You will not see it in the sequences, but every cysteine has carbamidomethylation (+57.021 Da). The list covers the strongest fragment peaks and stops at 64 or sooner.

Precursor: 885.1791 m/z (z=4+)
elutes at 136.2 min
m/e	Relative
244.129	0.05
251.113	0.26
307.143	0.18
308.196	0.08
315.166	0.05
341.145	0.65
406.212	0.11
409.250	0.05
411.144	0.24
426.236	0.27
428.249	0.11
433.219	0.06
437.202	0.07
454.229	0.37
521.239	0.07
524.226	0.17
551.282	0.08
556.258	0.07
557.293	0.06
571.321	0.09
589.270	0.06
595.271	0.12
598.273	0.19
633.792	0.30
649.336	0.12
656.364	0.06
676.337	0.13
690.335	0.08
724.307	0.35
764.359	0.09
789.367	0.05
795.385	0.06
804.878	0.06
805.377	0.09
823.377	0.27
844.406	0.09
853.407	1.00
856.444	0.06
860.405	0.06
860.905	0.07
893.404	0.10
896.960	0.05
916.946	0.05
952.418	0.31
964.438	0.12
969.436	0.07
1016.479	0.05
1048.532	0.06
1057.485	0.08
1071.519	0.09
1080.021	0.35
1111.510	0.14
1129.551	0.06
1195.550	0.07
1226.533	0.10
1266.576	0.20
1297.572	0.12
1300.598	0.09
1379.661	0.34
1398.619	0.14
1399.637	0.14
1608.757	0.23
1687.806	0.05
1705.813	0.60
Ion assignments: int. KD 244.129, b2 251.113, y2 307.143, int. LPP 308.196, int. KDA 315.166, int. PEN 341.145, y3 406.212, b3 411.144, int. KDAI 428.249, int. IPEN 454.229, y4 521.239, b4 524.226, int. PENLP 551.282, y9^2+ 556.258, b10-H2O^2+ 589.270, b5 595.271, b10^2+ 598.273, b11^2+ 633.792, y5 649.336, b18^3+ 676.337, b12^2+ 690.335, b6 724.307, y6 764.359, a7 795.385, y14^2+ 804.878, y14^2+ M+1 805.377, b7 823.377, y15-H2O^2+ 844.406, y15^2+ 853.407, b15^2+ 860.405, b15^2+ M+1 860.905, y7 893.404, b16^2+ 916.946, b8 952.418, y8 964.438, y19^2+ 1080.021, y9 1111.510, b10 1195.550, y10 1226.533, b11 1266.576, y11 1297.572, b12 1379.661, y12 1398.619, y14 1608.757, y15-H2O 1687.806, y15 1705.813
ID: [+26.0157]-SHCIAEVEKDAIPENLPPLTADFAEDKDVCK (good)
Intensity explained: 85%; Backbone bonds with an ion: 25 of 30; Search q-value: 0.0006; Protein: Albumin (ALB, P02769); Position in protein: 310-340; Precursor neutral mass: 3536.687 Da; Order taken from the database: S1-H2, K9-D10, P13-N15, C30-K31

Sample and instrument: This sample is of Mus musculus origin. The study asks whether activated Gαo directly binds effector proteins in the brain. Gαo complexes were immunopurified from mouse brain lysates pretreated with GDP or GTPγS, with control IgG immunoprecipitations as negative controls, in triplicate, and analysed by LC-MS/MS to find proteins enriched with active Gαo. The sample: material: whole brain lysate immunoprecipitate; treatment: anti-Gαo IP, GTPγS; dose: 100 µM nucleotide; extract: gel plug in-gel tryptic digest. Proteins were digested with trypsin. Spectra from Q Exactive Plus.